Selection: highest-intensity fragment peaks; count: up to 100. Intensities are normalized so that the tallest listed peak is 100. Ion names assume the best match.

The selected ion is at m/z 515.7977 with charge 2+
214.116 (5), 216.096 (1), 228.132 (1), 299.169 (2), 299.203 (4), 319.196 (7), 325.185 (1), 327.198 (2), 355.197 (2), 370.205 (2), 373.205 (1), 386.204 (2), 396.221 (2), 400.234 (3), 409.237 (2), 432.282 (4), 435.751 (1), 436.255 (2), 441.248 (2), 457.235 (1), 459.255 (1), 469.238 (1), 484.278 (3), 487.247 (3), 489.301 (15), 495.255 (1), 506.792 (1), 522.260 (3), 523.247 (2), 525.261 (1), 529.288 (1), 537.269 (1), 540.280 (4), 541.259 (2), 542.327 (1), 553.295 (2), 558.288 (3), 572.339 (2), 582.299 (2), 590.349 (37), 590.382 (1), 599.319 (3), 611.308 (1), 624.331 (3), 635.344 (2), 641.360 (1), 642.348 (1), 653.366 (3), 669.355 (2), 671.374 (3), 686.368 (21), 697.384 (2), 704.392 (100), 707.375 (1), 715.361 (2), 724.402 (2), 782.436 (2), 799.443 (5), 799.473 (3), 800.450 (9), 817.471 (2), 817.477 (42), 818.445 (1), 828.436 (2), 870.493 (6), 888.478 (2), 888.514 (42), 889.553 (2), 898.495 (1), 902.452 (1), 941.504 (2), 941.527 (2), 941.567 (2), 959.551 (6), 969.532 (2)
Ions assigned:
ion	m/z
y7+	704.392
y8+	817.477
y9+	888.514
y6+	590.349
y5+	489.301
y8-NH3+	800.450
y3+	319.196
y10+	959.551
y9-H2O+	870.493
b3+	214.116
y4+	432.282
y8-H2O++	400.234
b7+	599.319
y8-H2O+	799.473
y8++	409.237
y9-NH3++	436.255
int(LNTG)	386.204
y6-H2O+	572.339
int(ALN)	299.169
y10-H2O+	941.527
int(AALN)	370.205
b4+	327.198
b5+	441.248
p-H2O++	506.792
int(LN)	228.132
y9-H2O++	435.751
int(TGLT)	373.205
b6-NH3+	525.261
int(NT)	216.096
Call: AAALNTGLTAK
Probability: 99%
Formula: C44H79N13O15; Monoisotopic mass: 1029.5819 Da; Error: -1.0 ppm; Bonds covered: 8 of 10; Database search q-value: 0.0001; Protein match: Non-specific DNA-binding protein Dps/iron-binding ferritin-like antioxidant protein/ferroxidase (CCNA_02966, A0A0H3CBW7); Residues: 2-12; Residues whose order the peaks leave open: T9-K11

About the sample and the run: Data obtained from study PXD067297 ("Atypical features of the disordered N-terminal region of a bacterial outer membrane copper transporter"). Sample source (organism): Caulobacter vibrioides NA1000. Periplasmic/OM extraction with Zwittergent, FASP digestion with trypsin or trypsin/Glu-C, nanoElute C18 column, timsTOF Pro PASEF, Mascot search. Experimental condition: strain: NA1000; medium: PYE. Protein cleavage by trypsin. Acquisition instrument: timsTOF Pro.